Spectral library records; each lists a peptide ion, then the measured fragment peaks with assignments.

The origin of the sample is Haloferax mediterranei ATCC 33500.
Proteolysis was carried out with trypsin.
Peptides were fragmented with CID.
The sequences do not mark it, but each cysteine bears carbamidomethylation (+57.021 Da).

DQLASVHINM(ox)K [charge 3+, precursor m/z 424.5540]
(70.06, 12)
(72.08, 4) = immonium V
(84.08, 20) = immonium K-17
(86.09, 19) = immonium L/I
(87.05, 5)
(88.04, 24) = a1
(129.06, 16)
(133.06, 39)
(140.11, 4)
(143.07, 5)
(147.11, 4) = y1
(157.13, 6) = internal-LA-28
(169.06, 5)
(185.13, 5) = internal-LA
(199.07, 7)
(202.08, 5)
(210.03, 4)
(217.08, 4)
(226.08, 10)
(227.07, 13) = b2-17
(244.09, 53) = b2
(245.09, 8)
(261.14, 4) = y4^2
(263.10, 7)
(294.15, 8) = y2
(298.17, 6)
(312.16, 4)
(324.17, 6)
(329.67, 11) = y5^2
(346.85, 7)
(376.14, 6)
(378.52, 4)
(379.20, 6) = y6^2
(380.19, 9)
(383.87, 12)
(386.21, 4) = y10^3
(387.19, 8)
(390.72, 9) = y7-64^2
(391.53, 5)
(393.20, 9)
(397.53, 9)
(398.87, 10)
(403.48, 4)
(408.19, 4) = y3
(411.67, 4)
(412.87, 7)
(413.53, 7)
(417.23, 5)
(418.88, 48) = prec-17^3
(422.72, 10) = y7^2
(426.24, 7) = y8-64^2
(457.27, 6)
(458.24, 39) = y8^2
(463.27, 4)
(482.78, 10)
(483.29, 5)
(506.28, 8) = y9-17^2
(514.78, 100) = y9^2
(522.27, 4)
(570.29, 7) = y10-17^2
(575.80, 4)
(644.31, 4)
(658.34, 7) = y5
(844.42, 4) = y7
Confidence: 99%

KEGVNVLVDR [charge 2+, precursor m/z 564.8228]
(60.06, 31)
(70.07, 17)
(84.08, 100) = immonium K-17
(86.10, 42) = immonium L/I
(87.08, 18)
(101.11, 16) = a1
(102.09, 12)
(115.09, 13)
(129.10, 88)
(156.08, 15)
(157.13, 22)
(168.02, 13)
(175.12, 21) = y1
(181.09, 22)
(187.14, 11)
(189.04, 14)
(192.08, 18)
(199.10, 18)
(212.10, 16)
(214.12, 12)
(230.15, 26) = a2
(240.13, 35) = b2-18
(246.18, 12)
(272.16, 19)
(298.14, 14) = b3-17
(309.12, 17)
(378.70, 20)
(378.74, 30)
(380.16, 24)
(382.20, 13)
(384.22, 19)
(391.74, 13)
(394.22, 21)
(395.20, 21)
(414.23, 12) = b4
(417.73, 22)
(441.67, 20)
(460.73, 15)
(484.26, 17)
(496.24, 31)
(500.79, 18)
(502.30, 25) = y4
(505.17, 26)
(507.68, 16)
(518.42, 12)
(519.16, 18)
(531.25, 27)
(534.82, 17)
(538.30, 33)
(550.83, 13)
(555.80, 12)
(556.31, 84) = prec-17^2
(603.61, 24)
(627.35, 19) = b6
(715.42, 32) = y6
(718.87, 23)
(726.29, 13)
(731.86, 15)
(852.42, 18)
(871.50, 42) = y8
(872.49, 12)
(957.54, 29)
(1000.54, 15) = y9
(1001.54, 17) = y9 iso1
Confidence: 99%

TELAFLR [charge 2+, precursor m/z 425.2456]
(72.08, 18)
(74.06, 10)
(84.04, 15) = immonium E-18
(86.10, 30) = immonium L/I
(93.06, 7)
(96.92, 6)
(101.07, 5)
(110.07, 16)
(115.02, 7)
(120.08, 26) = immonium F
(140.07, 14)
(175.12, 6)
(185.09, 15)
(187.07, 9)
(203.10, 84) = a2
(215.14, 8) = internal-EL-28
(231.10, 100) = b2
(232.10, 12)
(243.13, 8) = internal-EL
(261.16, 8) = internal-FL
(271.17, 7) = y2-17
(277.12, 5)
(288.19, 10)
(288.92, 6)
(316.18, 8) = a3
(320.50, 11)
(330.22, 7)
(336.16, 12)
(344.18, 10) = b3
(348.18, 6)
(363.12, 7)
(367.16, 9)
(381.25, 6)
(389.21, 8)
(391.52, 12)
(404.51, 12)
(407.74, 9)
(409.91, 5)
(410.21, 8)
(414.19, 9)
(416.75, 12)
(419.19, 10)
(419.48, 6)
(435.27, 9) = y3
(436.27, 16)
(436.67, 7)
(437.67, 11)
(439.68, 6)
(465.24, 12)
(494.73, 6)
(506.31, 37) = y4
(507.30, 17)
(508.21, 10)
(525.26, 7)
(527.24, 7)
(545.30, 9)
(545.76, 6)
(564.75, 9)
(585.23, 6)
(585.76, 8)
(608.38, 9)
(619.39, 70) = y5
(730.42, 7) = y6-18
(748.43, 10) = y6
Confidence: 98%

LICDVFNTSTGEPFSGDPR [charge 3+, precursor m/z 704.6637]
(56.05, 6)
(60.04, 22) = immonium S
(70.06, 21) = immonium P
(74.06, 7)
(84.04, 20) = immonium E-18
(86.10, 11) = immonium L/I
(102.05, 6) = immonium E
(115.08, 15)
(120.08, 15) = immonium F
(143.08, 7)
(183.11, 5)
(189.09, 10) = internal-TS
(199.18, 35) = a2
(201.12, 6)
(205.08, 6)
(217.13, 15)
(219.08, 5)
(227.17, 16) = b2
(228.10, 5)
(272.17, 100) = y2
(302.11, 9)
(313.15, 6)
(324.17, 6)
(332.17, 4)
(370.17, 8) = y3-17
(376.13, 8)
(388.19, 52) = y7^2
(388.70, 5)
(389.14, 6)
(442.27, 5)
(454.70, 5)
(458.20, 4)
(481.12, 5)
(482.73, 9)
(486.19, 7)
(504.21, 20) = internal-PFSGD
(507.73, 8)
(508.72, 6)
(531.25, 7) = y5
(532.24, 6)
(532.32, 5)
(545.25, 7)
(549.25, 5)
(595.77, 11)
(596.27, 5)
(601.30, 10) = b5
(604.25, 5)
(621.19, 4)
(623.24, 5)
(674.24, 6)
(676.70, 7)
(678.32, 10) = y6
(678.37, 6)
(693.32, 5)
(694.03, 4)
(737.31, 9)
(748.37, 11) = b6
(775.37, 53) = y7
(863.38, 7) = y16^2
(904.41, 5) = y8
(905.42, 6)
(961.43, 15) = y9
(1116.48, 6)
(1151.52, 6)
Confidence: 99%

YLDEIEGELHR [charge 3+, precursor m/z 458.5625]
(72.08, 36)
(86.10, 76) = immonium L/I
(110.07, 10) = immonium H
(127.08, 10)
(136.07, 100) = immonium Y
(139.05, 14)
(143.08, 13)
(144.09, 21)
(158.09, 16) = y1-17
(172.06, 11)
(175.12, 31) = y1
(181.09, 13)
(183.11, 10)
(197.12, 14)
(199.11, 11)
(213.08, 16)
(213.13, 18) = y3^2
(217.09, 16)
(233.14, 16)
(242.11, 12)
(243.13, 24)
(245.08, 16) = internal-DE
(249.16, 95) = a2
(271.64, 13)
(277.15, 27) = b2
(307.68, 15)
(311.13, 11)
(312.18, 23) = y2
(328.20, 15)
(340.19, 19)
(382.70, 12)
(388.29, 20)
(388.61, 17)
(398.44, 19)
(406.62, 11)
(411.66, 20)
(427.23, 27) = y7^2
(427.73, 29)
(434.25, 12)
(440.17, 15)
(447.58, 19)
(448.78, 11)
(449.65, 14)
(455.22, 11)
(455.39, 20)
(462.24, 11)
(487.21, 11) = internal-DEIE
(549.27, 47) = y9^2
(550.26, 15)
(557.28, 19)
(559.30, 15)
(562.61, 11)
(572.96, 17)
(574.29, 12)
(577.81, 10)
(605.31, 10)
(611.33, 18) = y5
(740.37, 18) = y6
(744.83, 10)
(751.45, 11)
(768.40, 10)
(774.41, 13)
(853.45, 15) = y7
(916.38, 15)
Confidence: 99%